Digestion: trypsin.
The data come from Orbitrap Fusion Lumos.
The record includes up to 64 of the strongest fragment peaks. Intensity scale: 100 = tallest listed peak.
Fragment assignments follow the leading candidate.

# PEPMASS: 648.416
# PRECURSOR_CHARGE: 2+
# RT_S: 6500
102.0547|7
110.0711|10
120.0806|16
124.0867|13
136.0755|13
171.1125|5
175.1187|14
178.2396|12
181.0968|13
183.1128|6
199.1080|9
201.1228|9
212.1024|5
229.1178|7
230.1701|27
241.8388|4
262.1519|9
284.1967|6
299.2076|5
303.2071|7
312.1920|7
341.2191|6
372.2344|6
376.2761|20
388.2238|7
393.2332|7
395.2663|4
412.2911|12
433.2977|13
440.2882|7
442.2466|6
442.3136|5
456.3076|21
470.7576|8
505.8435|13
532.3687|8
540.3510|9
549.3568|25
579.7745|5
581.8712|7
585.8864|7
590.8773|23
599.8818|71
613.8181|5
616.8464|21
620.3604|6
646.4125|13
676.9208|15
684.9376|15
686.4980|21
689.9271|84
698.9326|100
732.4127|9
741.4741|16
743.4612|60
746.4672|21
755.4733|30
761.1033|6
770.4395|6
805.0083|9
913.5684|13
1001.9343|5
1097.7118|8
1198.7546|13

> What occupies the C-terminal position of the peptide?
Lysine, symbol K.

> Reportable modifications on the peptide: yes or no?
Yep: a TMT 6/10/11-plex tag on K11.

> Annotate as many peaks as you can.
[(376.2761, "y1"), (433.2977, "y2"), (532.3687, "y3"), (646.4125, "y4"), (743.4612, "y5"), (372.2344, "y5++"), (913.5684, "y7"), (171.1125, "b2"), (284.1967, "b3"), (440.2882, "b5"), (412.2911, "a5"), (230.1701, "tag ion")]

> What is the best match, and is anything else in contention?
IGIVGLPNVGK[TMT6plex]
Match confidence: confident

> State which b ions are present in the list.
b2, b3 and b5.

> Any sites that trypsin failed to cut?
Missed sites: 0.

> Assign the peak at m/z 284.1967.
At m/z 284.1967: b3, corresponding to the first 3 residues (IGI), charge 1+.

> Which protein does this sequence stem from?
Obg-like ATPase 1 (OLA1, A0ABI7ZCH6), residues 25 to 35.